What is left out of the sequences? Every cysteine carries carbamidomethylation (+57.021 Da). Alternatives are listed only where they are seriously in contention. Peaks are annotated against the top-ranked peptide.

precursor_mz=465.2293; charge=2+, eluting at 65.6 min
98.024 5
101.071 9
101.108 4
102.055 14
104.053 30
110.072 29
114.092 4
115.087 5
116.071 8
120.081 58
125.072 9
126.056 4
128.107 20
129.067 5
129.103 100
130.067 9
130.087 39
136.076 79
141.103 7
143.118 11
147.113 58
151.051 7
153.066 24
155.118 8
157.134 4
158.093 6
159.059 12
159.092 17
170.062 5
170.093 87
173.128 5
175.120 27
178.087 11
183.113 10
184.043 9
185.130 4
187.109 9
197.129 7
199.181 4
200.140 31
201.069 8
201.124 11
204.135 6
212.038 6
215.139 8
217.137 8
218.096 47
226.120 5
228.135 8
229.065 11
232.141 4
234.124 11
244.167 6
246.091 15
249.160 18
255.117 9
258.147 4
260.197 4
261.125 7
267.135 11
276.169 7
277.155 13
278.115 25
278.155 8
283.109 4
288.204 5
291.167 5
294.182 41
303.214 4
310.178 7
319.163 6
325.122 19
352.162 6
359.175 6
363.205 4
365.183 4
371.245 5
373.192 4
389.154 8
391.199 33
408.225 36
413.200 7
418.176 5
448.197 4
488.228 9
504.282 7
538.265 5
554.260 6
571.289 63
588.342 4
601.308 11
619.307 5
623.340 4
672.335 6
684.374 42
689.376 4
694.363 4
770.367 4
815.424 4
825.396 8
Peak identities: 147.113 y(1), 294.182 y(2), 408.225 y(3), 571.289 y(4), 684.374 y(5), 246.091 b(2), 359.175 b(3), 129.103 y(1)-H2O, 130.087 y(1)-NH3, 276.169 y(2)-H2O, 277.155 y(2)-NH3, 391.199 y(3)-NH3, 554.260 y(4)-NH3, 229.065 b(2)-NH3, 218.096 a(2), 538.265 internal LYNF, 101.108 imm. K, 104.053 imm. M, 120.081 imm. F, 136.076 imm. Y
Call: NMLYNFK [strong, 90%]
Modifications: none; Monoisotopic mass: 928.4477 Da; Error: -3.9 ppm; Explained intensity: 48%; Species: Bombyx mori

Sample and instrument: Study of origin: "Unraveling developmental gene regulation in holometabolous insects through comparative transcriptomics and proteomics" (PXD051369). The origin of the sample is Bombyx mori. Conditions of this sample: material: whole animal; time: pupa, day 3 post-pupation; stage: pupa. Proteolysis: trypsin. The instrument in this experiment was Orbitrap Exploris 480; ions were fragmented by HCD.